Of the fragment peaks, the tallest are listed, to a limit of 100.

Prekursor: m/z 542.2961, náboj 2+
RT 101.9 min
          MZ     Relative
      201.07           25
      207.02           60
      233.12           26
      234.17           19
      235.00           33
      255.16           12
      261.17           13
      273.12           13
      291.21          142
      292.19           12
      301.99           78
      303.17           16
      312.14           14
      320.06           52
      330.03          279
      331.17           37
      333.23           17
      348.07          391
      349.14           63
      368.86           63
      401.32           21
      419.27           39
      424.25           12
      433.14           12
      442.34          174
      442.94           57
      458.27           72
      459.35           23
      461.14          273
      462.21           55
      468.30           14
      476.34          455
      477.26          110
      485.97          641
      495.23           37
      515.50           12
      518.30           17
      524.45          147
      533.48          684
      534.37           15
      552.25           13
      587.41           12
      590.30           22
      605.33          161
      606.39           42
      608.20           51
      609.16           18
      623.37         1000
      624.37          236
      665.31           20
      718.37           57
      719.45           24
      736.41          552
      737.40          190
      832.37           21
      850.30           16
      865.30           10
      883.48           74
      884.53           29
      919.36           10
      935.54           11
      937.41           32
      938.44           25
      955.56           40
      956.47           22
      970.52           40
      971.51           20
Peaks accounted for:
y3 291.21
y4 419.27
y5 476.34
y6 623.37
y7 736.41
y7++ 368.86
y8 883.48
y8++ 442.34
y9 970.52
y9++ 485.97
b2 201.07
b3 348.07
b4 461.14
b5 608.20
b9 937.41
y4-H2O 401.32
y5-H2O 458.27
y6-H2O 605.33
y7-H2O 718.37
b3-H2O 330.03
b5-H2O 590.30
b8-H2O 832.37
a3 320.06
precursor-H2O++ 533.48
b4 isotope 462.21
y5 isotope 477.26
b5 isotope 609.16
y6 isotope 624.37
y7 isotope 737.40
y8 isotope 884.53
y9 isotope 971.51
Best candidate: (ac)-ASFLFGKGSK
Estimated confidence: 99%
Modifications: acetylation on the N-terminus; Chemical formula: C51H78N12O14; Order taken from the database: G8-S9

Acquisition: Origin (species): Lathyrus oleraceus. Protease for the digest: trypsin. The peptide ions were fragmented by CID; the mass spectrometer was LTQ Orbitrap. The fragment scans are low resolution (about ±0.5 m/z).